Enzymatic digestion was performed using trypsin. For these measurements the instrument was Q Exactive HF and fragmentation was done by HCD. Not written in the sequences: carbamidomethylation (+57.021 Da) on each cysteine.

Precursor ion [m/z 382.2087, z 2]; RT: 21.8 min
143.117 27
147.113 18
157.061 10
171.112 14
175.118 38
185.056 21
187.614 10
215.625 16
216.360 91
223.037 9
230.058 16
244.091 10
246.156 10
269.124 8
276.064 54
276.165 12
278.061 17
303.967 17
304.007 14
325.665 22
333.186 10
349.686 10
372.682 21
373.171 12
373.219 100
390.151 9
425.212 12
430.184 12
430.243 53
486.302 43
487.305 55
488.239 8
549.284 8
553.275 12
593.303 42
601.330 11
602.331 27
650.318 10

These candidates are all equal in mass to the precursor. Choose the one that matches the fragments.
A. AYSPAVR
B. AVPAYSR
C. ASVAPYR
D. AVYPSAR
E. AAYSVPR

The answer is D, AVYPSAR. Matched b and y ions per candidate: 1 for A, 4 for B, 1 for C, 7 for D and 1 for E.

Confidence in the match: confident
Marked peaks: y4+ 430.243 | y5+ 593.303 | y1+ 175.118 | a2+ 143.117 | y4++ 215.625 | b2+ 171.112 | y3+ 333.186 | y2+ 246.156